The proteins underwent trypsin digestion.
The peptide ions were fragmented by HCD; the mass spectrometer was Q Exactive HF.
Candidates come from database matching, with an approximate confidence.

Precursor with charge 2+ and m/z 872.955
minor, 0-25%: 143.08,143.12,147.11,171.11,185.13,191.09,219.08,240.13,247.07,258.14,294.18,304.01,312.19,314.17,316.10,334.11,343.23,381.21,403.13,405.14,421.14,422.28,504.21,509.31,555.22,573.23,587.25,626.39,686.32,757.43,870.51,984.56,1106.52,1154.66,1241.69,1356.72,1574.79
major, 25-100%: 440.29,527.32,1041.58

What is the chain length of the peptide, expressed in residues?
Number of residues: 17.

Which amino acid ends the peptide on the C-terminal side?
Lysine (K)

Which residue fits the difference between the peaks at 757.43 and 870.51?
The match is leucine or isoleucine (L/I): gap 113.08, residue mass 113.08.

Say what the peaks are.
147.11 y1 +K; 343.23 y3 +PV; 440.29 y4 +P; 527.32 y5 +S; 626.39 y6 +V; 757.43 y7 +M; 870.51 y8 +L; 984.56 y9 +N; 1041.58 y10 +G; 1154.66 y11 +I; 1241.69 y12 +S; 1356.72 y13 +D; 1574.79 y15 +SM; 171.11 b2 +VA; 258.14 b3 +S; 504.21 b5 +MD; 422.28 y4-H2O; 509.31 y5-H2O; 240.13 b3-H2O; 573.23 b6-H2O; 686.32 b7-H2O; 143.12 a2; 191.09 internal SM-CO; 219.08 internal SM; 247.07 internal MD; 294.18 internal PPV; 316.10 internal SMD-H2O; 334.11 internal SMD; 381.21 internal VSPP; 405.14 internal ASMD; 421.14 internal SMDS

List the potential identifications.
VASMDSIGNLMVSPPVK (99%)

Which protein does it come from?
Inactive protein-arginine deiminase type-6 (PADI6, Q6TGC4), residues 410 to 426.

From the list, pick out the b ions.
b2, b3 and b5.

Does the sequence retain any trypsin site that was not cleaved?
No site was missed.

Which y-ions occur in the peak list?
y1, y3, y4, y5, y6, y7, y8, y9, y10, y11, y12, y13 and y15.